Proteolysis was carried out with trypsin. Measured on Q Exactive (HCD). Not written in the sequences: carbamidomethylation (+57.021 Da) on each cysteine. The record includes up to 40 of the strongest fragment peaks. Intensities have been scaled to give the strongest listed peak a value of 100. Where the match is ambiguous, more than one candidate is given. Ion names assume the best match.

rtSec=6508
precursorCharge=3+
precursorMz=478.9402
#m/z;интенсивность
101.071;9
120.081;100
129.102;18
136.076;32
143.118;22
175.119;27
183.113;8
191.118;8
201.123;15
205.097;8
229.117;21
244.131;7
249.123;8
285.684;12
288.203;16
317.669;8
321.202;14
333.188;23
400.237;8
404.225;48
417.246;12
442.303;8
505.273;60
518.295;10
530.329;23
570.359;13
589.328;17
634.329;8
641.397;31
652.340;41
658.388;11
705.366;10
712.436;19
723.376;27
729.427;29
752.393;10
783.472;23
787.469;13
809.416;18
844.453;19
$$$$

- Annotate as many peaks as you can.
  101.071 imm. Q, 120.081 imm. F, 175.119 y_1, 183.113 TV-18 internal, 201.123 TV internal, 249.123 FT internal, 285.684 b_5^2, 317.669 y_6-18^2, 321.202 b_6^2, 333.188 y_3, 404.225 y_4, 442.303 b_4, 505.273 y_5, 570.359 b_5, 634.329 y_6-18, 641.397 b_6, 652.340 y_6, 705.366 y_7-18, 712.436 b_7, 723.376 y_7, 783.472 b_8

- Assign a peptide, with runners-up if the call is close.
  KLTVQAAAFTASAR, 0.99

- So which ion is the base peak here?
  For m/z 120.081, the assignment is imm. F: the immonium ion of phenylalanine.